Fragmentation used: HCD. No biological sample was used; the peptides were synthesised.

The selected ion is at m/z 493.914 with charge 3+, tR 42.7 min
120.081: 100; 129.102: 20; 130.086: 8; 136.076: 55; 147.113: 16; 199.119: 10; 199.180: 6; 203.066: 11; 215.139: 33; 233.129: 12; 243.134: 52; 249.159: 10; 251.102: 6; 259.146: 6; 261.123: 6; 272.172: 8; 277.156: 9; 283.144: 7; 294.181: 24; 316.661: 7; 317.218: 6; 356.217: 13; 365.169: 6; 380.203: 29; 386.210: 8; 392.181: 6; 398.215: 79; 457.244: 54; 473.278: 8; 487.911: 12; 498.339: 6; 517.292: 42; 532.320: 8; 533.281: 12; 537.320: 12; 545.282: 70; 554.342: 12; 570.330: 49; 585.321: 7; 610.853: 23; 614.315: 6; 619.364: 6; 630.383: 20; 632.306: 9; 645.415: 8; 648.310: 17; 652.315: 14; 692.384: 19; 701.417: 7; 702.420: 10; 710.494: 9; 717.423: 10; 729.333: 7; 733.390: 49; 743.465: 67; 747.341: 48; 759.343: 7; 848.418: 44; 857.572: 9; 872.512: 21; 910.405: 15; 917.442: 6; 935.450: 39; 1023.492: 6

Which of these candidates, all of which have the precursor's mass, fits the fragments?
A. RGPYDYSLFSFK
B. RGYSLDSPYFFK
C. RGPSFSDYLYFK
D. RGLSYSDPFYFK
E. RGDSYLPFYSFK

C fits best. Matching the b and y ions to the spectrum gives 2 for A, 2 for B, 13 for C, 4 for D and 2 for E.

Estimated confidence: near certain, 99%
Interpreted peaks: 120.081: Imm-F; 129.102: y1-H2O+; 130.086: y1-NH3+; 136.076: Imm-Y; 147.113: y1+; 203.066: int(SD); 277.156: y2-NH3+; 294.181: y2+; 316.661: b6++; 365.169: b7-H2O++; 380.203: b4-H2O+; 392.181: int(DYL); 398.215: b4+; 457.244: y3+; 487.911: precursor-H2O+++; 517.292: a5+; 545.282: b5+; 570.330: y4+; 729.333: b7-H2O+; 733.390: y5+; 747.341: b7+; 848.418: y6+; 910.405: b8+; 917.442: y7-H2O+; 935.450: y7+; 1023.492: b9+